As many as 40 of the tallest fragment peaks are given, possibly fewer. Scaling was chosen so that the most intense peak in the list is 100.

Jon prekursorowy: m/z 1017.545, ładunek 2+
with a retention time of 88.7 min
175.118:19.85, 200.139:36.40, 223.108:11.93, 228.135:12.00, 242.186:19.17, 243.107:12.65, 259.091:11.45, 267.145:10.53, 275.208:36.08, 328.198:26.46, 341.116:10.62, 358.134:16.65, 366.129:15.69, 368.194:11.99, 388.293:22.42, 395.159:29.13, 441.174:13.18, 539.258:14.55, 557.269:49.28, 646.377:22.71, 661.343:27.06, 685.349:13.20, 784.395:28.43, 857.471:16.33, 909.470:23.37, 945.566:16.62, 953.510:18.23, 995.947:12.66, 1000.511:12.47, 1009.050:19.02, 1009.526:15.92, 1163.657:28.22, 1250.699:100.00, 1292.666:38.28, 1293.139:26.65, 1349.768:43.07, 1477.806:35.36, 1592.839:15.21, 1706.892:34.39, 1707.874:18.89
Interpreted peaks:
275.208 → y2
388.293 → y3
646.377 → y5
945.566 → y8
1163.657 → y10
1250.699 → y11
1349.768 → y12
1592.839 → y14
1706.892 → y15
200.139 → b2
328.198 → b3
557.269 → b5
784.395 → b7
909.470 → y16-NH3++
539.258 → b5-H2O
228.135 → internal QV
242.186 → internal LK
243.107 → internal QN
259.091 → internal EE
358.134 → internal QND
Putative peptide: AKQNDQVSFASLVEELKK
Match probability: 99%
Molecular formula: C89H148N24O30; Intensity explained: 60%; Backbone bonds with an ion: 11 of 17; Observed mass: 2033.075 Da; Order not fixed by the main ion series: A1-K2, F9-A10, S11-V13

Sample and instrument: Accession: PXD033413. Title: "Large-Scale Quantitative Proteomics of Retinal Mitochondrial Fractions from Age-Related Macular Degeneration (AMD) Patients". Material from Homo sapiens was analysed. The sample: material: retinal pigment epithelium, organelle-enriched fraction; clinical group: no AMD (Minnesota Grading System stage 1). Proteins were subjected to digestion with trypsin. What were the spectra measured on? Orbitrap Fusion Lumos.